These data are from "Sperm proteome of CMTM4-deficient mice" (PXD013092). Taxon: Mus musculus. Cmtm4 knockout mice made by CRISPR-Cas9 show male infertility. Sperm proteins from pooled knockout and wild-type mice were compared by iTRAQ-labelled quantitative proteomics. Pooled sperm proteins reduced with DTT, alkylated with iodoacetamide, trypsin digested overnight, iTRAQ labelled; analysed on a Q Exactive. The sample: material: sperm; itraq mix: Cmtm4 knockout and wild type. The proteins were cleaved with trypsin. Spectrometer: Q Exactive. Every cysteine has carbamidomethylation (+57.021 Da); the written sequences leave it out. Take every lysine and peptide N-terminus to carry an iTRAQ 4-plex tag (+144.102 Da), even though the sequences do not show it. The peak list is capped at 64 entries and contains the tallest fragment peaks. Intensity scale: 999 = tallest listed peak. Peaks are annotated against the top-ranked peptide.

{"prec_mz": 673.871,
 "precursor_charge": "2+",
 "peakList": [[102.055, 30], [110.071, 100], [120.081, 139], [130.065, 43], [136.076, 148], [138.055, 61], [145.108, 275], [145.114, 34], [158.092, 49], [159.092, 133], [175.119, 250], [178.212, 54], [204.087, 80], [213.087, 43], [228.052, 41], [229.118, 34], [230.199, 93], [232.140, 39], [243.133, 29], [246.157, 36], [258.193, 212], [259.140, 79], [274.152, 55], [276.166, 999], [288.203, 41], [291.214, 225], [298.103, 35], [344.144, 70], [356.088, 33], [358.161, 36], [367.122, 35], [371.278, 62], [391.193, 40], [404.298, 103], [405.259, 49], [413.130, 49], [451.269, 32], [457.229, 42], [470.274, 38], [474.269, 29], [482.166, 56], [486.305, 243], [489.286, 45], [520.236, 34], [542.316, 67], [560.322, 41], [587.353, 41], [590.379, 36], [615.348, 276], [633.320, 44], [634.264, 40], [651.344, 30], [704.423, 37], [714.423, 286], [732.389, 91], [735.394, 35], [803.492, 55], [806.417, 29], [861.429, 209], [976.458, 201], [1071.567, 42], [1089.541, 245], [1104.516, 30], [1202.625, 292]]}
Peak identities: 102.055 [immonium E], 145.108 [tag ion], 158.092 [y1-NH3], 175.119 [y1], 229.118 [int ID], 230.199 [a1], 243.133 [int IE], 258.193 [b1], 259.140 [y2-NH3], 276.166 [y2], 344.144 [int DEV], 358.161 [int IDE], 371.278 [b2], 391.193 [y3], 457.229 [int IDEV], 486.305 [b3], 520.236 [y4], 587.353 [a4], 615.348 [b4], 633.320 [y5], 732.389 [y6], 861.429 [y7], 976.458 [y8], 1071.567 [b8], 1089.541 [y9]
Hits:
#1 LIDEVIEDTR (prob. 99%)
Calculated mass: 1345.7211 Da; Intensity explained: 57%; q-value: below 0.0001; Species: Mus musculus; Neutral mass: 1345.727 Da; Order not shown by the fragments: none